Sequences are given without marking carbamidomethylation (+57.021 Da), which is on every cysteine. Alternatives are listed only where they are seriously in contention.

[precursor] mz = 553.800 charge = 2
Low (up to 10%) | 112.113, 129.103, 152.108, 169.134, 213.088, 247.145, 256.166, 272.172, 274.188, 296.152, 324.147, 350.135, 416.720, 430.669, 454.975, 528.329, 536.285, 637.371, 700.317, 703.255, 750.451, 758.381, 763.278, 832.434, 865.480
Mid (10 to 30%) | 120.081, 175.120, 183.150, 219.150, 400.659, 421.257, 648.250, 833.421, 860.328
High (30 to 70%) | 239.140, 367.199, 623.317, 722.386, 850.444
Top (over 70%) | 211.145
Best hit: (+42.01)-TIQVSDFVR
Assignment confidence: 99%
Alternatives: none in contention
Intensity explained: 60%
Neutral mass: 1105.585 Da
Stretches of unproven order: T1-I2
Assigned peaks: immonium F = 120.081, y1 = 175.120, int. FV-28 = 219.150, b2-18 = 239.140, int. FV = 247.145, y2 = 274.188, int. SDF = 350.135, b3-18 = 367.199, y7-18^2+ = 416.720, y3 = 421.257, y4 = 536.285, y5 = 623.317, y6 = 722.386, y7-18 = 832.434, y7-17 = 833.421, y7 = 850.444

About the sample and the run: organism=Homo sapiens. Enzymatic digestion was performed using trypsin. Fragmentation type: HCD.